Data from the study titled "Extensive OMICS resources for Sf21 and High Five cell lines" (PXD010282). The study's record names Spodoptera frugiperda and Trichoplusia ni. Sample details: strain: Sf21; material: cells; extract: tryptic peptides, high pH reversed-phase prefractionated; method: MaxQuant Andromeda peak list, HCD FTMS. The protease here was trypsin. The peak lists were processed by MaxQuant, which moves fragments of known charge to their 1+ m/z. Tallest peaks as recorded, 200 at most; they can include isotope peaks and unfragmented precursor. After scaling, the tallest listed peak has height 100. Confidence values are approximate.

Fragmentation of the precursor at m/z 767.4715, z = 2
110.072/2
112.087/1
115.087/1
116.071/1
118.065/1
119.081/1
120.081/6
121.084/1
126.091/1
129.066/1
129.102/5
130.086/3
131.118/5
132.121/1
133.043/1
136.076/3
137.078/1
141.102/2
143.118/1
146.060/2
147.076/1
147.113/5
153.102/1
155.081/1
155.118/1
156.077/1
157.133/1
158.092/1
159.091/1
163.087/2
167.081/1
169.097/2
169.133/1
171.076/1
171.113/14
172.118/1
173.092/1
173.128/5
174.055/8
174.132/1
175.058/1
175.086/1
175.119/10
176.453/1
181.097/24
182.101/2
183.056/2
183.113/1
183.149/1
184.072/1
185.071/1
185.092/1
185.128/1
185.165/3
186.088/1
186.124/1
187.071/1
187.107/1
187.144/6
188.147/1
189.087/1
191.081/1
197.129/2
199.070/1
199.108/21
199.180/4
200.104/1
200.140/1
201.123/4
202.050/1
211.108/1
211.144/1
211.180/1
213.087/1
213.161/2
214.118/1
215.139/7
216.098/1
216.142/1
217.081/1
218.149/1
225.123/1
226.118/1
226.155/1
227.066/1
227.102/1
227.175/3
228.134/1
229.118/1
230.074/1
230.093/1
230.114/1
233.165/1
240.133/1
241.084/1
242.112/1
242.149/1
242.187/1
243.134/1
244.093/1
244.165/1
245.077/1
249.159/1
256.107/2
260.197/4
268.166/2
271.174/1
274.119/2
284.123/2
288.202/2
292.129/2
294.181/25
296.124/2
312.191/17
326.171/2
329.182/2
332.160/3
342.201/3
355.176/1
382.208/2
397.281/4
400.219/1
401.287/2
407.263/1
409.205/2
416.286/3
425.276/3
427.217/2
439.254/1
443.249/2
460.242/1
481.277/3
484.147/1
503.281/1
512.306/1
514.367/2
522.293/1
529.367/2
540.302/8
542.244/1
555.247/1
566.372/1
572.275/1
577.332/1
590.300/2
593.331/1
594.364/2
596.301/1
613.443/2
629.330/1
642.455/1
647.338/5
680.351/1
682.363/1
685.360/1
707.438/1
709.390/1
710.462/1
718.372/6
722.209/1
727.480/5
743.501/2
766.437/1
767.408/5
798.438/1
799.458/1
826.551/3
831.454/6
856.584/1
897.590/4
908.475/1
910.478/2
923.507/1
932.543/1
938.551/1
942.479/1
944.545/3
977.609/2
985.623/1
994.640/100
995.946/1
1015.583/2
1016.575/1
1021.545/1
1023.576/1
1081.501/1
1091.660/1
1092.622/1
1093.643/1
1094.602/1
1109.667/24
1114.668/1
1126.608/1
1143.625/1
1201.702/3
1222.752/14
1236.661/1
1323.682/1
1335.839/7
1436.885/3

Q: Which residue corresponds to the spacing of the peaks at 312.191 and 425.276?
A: Here the gap is 113.085, a match for leucine or isoleucine (L/I) with its residue mass of 113.084.

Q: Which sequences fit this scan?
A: PTLLDPAVNVLILR, probability 99%

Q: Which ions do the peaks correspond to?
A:
  994.640 y9
  294.181 b3-H2O
  181.097 b2-H2O
  1109.667 y10
  199.108 b2
  312.191 b3
  171.113 a2
  1222.752 y11
  175.119 y1
  540.302 b5
  215.139 int(TL)
  1335.839 y12
  187.144 int(TL-CO)
  727.480 y6
  199.180 int(LL-CO)
  397.281 a4
  897.590 y8
  201.123 int(LD-CO)
  826.551 y7
  227.175 int(LL)
  342.201 int(LLD)
  425.276 b4
  185.165 int(VL-CO)
  1436.885 y13
  481.277 int(PAVNV)
  594.364 int(PAVNVL)
  169.097 int(PA)
  141.102 int(PA-CO)
  268.166 int(PAV)
  382.208 int(PAVN)
  514.367 y4
  288.202 y2
  182.101 b2-H2O+i
  284.123 int(DPA)
  197.129 int(TL-H2O)
  977.609 y9-NH3
  213.161 int(VL)
  613.443 y5
  401.287 y3
  326.171 int(LDP)
  443.249 int(TLLD)
  271.174 y2-NH3
  213.087 int(DP)
  229.118 int(LD)
  407.263 b4-H2O
  185.092 int(DP-CO)
  439.254 int(LLDP)
  522.293 b5-H2O
  216.142 int(TL)+i
  214.118 int(VN)
  112.087 Imm-R-NH3
  158.092 y1-NH3
  512.306 a5
  1091.660 y10-H2O
  188.147 int(TL-CO)+i
  710.462 y6-NH3
  186.124 int(VN-CO)
  172.118 a2+i

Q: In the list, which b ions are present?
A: b2, b3, b4 and b5.

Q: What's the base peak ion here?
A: The m/z 994.640 peak is y9, meaning the last 9 residues (PAVNVLILR), charge 1+.